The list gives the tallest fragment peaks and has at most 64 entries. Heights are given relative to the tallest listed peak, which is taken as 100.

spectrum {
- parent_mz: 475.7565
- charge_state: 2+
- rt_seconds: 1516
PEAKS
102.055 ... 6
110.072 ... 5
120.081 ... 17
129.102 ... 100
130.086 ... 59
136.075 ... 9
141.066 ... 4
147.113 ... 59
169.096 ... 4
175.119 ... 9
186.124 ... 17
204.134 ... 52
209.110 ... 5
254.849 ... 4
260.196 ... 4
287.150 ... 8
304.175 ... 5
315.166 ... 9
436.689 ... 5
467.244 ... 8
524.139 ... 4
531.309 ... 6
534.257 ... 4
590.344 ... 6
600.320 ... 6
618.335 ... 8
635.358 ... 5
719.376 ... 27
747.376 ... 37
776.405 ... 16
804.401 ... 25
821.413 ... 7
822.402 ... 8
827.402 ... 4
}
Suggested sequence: FRLNSEGK
Posterior probability: 0.99
PTMs: none; Calculated mass: 949.4981 Da; Share of listed intensity explained: 81%; Cleavages seen: 6 of 7; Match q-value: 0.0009; Protein match: Peroxynitrite isomerase THAP4 (THAP4, Q8WY91); Residues: 543-550; Order taken from the database: F1-R2
Ion assignments: 129.102 = y1-H2O; 147.113 = y1; 130.086 = y1-NH3; 204.134 = y2; 747.376 = b6; 804.401 = b7; 120.081 = imm. F; 186.124 = y2-H2O; 776.405 = a7; 315.166 = y3-H2O; 618.335 = b5; 287.150 = b2-NH3; 467.244 = precursor-NH3^2+; 102.055 = imm. E; 531.309 = b4; 590.344 = a5; 600.320 = b5-H2O; 304.175 = b2; 534.257 = y5

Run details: The sample was prepared from Homo sapiens. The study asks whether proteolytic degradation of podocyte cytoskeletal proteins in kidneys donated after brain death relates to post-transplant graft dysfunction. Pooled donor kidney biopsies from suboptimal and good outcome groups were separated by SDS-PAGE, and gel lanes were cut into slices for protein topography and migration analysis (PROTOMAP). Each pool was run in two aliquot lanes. Sample conditions: run type: fraction series; material: kidney cortex biopsy, pooled; fraction: gel slice 20. The peptides result from digestion with trypsin. The experiment used Q Exactive HF as its mass spectrometer.